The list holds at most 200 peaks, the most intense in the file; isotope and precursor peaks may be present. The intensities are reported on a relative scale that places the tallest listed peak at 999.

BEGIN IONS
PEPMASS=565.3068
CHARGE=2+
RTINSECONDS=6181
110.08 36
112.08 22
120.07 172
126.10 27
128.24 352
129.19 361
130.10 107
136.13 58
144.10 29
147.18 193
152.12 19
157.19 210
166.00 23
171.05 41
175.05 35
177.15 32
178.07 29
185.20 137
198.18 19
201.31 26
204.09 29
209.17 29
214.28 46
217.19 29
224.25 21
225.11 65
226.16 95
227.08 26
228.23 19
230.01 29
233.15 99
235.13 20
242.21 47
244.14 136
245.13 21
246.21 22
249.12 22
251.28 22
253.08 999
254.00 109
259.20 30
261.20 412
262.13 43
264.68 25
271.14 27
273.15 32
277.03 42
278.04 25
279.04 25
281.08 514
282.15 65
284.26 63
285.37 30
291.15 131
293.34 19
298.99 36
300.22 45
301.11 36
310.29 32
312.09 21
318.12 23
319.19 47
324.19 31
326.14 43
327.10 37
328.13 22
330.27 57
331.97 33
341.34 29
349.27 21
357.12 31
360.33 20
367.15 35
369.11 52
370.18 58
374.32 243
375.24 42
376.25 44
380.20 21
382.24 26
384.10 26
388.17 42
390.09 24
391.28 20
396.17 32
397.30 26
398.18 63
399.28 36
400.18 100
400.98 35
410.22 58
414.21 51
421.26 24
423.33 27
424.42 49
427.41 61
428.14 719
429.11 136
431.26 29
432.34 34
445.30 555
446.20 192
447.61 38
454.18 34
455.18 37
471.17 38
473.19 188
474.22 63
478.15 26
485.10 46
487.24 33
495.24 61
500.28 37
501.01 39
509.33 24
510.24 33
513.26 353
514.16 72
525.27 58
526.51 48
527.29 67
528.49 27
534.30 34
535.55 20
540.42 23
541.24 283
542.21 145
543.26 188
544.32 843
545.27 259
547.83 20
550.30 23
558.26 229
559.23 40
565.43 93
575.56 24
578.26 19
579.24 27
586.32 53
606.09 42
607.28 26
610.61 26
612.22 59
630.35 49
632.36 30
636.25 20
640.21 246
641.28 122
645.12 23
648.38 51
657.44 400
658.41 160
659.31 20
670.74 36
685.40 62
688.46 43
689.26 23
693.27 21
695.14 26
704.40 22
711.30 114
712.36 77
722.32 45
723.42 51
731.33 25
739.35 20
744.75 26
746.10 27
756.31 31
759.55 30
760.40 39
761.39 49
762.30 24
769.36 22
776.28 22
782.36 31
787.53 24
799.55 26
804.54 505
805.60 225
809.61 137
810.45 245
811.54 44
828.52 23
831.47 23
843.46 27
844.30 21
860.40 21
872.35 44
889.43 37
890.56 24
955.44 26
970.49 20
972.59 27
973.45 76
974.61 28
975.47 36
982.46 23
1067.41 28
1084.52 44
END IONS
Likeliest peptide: C(nem)PFIVALNK
Posterior probability: 0.99
Alternatives: nothing close
Elemental formula: C53H84N12O13S
Calculated mass: 1128.6002 Da
Error: -1.0 ppm
Explained intensity: 33%
Measured neutral mass: 1128.599 Da
Order not fixed by the main ion series: C1-P2
Annotation: 120.07 [Imm-F] | 129.19 [y1-H2O+] | 147.18 [y1+] | 244.14 [y2-NH3+] | 261.20 [y2+] | 326.14 [b2+] | 374.32 [y3+] | 375.24 [y3+ iso1] | 445.30 [y4+] | 446.20 [y4+ iso1] | 455.18 [b3-H2O+] | 473.19 [b3+] | 474.22 [b3+ iso1] | 544.32 [y5+] | 545.27 [y5+ iso1] | 558.26 [a4+] | 586.32 [b4+] | 657.44 [y6+] | 658.41 [y6+ iso1] | 685.40 [b5+] | 804.54 [y7+] | 805.60 [y7+ iso1]

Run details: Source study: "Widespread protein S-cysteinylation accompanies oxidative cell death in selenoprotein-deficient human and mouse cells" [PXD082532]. Organisms in this study: Homo sapiens and Mus musculus. Experimental condition: extract: in-gel tryptic digest. Cleavage enzyme: trypsin. Note that the data were acquired on Orbitrap Fusion Lumos with HCD fragmentation. MS2 resolution: low (0.5 m/z tolerance).